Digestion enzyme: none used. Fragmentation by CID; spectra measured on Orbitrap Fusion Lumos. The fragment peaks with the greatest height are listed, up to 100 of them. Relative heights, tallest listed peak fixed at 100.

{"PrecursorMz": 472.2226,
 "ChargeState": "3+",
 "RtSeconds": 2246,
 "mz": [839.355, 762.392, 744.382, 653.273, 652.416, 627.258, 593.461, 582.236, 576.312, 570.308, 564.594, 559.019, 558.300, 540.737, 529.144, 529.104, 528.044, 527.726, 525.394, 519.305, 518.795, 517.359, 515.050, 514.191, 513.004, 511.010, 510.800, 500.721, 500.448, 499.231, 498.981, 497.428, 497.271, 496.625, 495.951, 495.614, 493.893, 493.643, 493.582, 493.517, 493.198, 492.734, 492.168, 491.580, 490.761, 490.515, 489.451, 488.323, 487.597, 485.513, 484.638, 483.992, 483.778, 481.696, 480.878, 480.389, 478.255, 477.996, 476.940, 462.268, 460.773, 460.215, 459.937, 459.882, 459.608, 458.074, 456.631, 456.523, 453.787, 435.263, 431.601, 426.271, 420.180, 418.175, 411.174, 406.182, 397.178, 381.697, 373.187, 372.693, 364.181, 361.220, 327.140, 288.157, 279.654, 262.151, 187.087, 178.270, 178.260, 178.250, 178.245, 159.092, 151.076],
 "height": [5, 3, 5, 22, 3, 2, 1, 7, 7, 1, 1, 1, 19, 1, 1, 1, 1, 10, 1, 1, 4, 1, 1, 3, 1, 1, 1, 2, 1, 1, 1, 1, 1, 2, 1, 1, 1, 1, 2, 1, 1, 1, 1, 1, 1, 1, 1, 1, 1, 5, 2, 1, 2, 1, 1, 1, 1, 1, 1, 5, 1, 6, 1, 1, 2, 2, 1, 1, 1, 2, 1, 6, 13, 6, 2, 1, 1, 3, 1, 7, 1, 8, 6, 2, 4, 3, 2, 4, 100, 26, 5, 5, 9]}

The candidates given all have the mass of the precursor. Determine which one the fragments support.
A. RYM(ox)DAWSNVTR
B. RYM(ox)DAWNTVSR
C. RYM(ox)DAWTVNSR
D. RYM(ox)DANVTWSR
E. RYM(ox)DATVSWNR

Answer: B
The b and y ion matches total 8 for A, 12 for B, 9 for C, 6 for D and 5 for E.

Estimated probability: 99%
Annotated peaks: 159.09 (immonium W), 262.15 (y2), 279.65 (y5-18^2), 288.16 (int TVS), 327.14 (b5^2), 361.22 (y3), 372.69 (y6-18^2), 373.19 (y6-17^2), 381.70 (y6^2), 411.17 (b6-18^2), 420.18 (b6^2), 462.27 (y4), 527.73 (b8^2), 558.30 (y5-18), 576.31 (y5), 582.24 (b4), 653.27 (b5), 744.38 (y6-18), 762.39 (y6), 839.36 (b6)